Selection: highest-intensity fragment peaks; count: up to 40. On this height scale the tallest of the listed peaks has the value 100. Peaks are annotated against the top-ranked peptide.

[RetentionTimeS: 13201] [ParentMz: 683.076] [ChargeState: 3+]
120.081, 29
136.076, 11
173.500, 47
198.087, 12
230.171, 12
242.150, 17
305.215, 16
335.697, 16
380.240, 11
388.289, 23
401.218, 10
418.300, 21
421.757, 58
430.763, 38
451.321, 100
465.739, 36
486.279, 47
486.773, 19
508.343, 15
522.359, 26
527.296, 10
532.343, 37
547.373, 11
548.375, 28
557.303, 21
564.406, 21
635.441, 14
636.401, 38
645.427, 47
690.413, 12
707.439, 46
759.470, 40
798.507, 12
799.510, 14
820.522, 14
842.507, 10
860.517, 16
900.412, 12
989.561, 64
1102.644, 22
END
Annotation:
451.321  y(1)+ +K[+304.2071]
564.406  y(2)+ +L
635.441  y(3)+ +A
798.507  y(4)+ +Y
547.373  y(2)-NH3+
136.076  Y immonium
305.215  cleaved tag
Likeliest peptide: K[+304.2071]TVTAMDVVYALK[+304.2071]
Confidence in the match: toss-up
Alternative assignments: [+304.2071]-KTVTAMDVVYALK[+304.2071] [long shot]
The doubt is over which residue is modified.
Observed mass: 2046.206 Da

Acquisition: The analysed material came from Mus musculus. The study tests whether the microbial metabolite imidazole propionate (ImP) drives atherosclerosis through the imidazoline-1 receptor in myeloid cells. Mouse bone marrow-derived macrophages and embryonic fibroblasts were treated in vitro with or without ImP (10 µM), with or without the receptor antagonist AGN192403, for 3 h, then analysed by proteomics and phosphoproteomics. The digesting enzyme was trypsin. Mass spectrometer: Orbitrap Fusion. Fragmentation method: HCD.